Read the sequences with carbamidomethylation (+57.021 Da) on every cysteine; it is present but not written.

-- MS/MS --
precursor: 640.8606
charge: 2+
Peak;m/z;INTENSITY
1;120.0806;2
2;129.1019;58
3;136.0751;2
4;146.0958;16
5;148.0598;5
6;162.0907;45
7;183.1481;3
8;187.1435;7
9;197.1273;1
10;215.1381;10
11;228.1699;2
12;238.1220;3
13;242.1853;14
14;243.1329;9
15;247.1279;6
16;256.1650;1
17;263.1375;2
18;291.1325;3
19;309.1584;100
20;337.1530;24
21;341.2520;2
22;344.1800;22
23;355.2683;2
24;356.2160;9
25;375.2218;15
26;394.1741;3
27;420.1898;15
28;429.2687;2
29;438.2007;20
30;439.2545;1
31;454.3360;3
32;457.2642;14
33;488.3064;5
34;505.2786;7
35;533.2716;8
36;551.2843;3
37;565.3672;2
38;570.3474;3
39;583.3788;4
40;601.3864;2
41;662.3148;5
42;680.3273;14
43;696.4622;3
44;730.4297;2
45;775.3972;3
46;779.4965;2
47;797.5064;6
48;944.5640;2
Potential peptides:
  (+26)-FYTIEILKVE, probability 90%
Mods: an acetaldehyde adduct on the N-terminus; Theoretical neutral mass: 1279.7064 Da; Precursor mass error: +0.2 ppm; Bond coverage: 8 of 9; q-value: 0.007; Organism: Homo sapiens; Neutral mass: 1279.707 Da
Ions assigned:
* 148.0598 = y1+
* 247.1279 = y2+
* 375.2218 = y3+
* 488.3064 = y4+
* 601.3864 = y5+
* 730.4297 = y6+
* 944.5640 = y8+
* 337.1530 = b2+
* 438.2007 = b3+
* 551.2843 = b4+
* 680.3273 = b5+
* 583.3788 = y5-H2O+
* 420.1898 = b3-H2O+
* 533.2716 = b4-H2O+
* 662.3148 = b5-H2O+
* 775.3972 = b6-H2O+
* 146.0958 = a1+
* 309.1584 = a2+
* 187.1435 = internal TI-CO
* 197.1273 = internal TI-H2O
* 215.1381 = internal TI
* 228.1699 = internal KV
* 242.1853 = internal LK
* 243.1329 = internal IE
* 341.2520 = internal LKV
* 344.1800 = internal TIE
* 355.2683 = internal ILK
* 356.2160 = internal IEI
* 454.3360 = internal ILKV
* 457.2642 = internal TIEI
* 120.0806 = Imm-F
* 136.0751 = Imm-Y

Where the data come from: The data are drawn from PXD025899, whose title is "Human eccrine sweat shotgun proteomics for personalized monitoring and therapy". The sample was sourced from Homo sapiens. Sample details: material: eccrine sweat; clinical group: healthy. Proteolysis: trypsin. Analysis was carried out on Q Exactive Plus. Note that fragments of known charge are reported as if singly charged.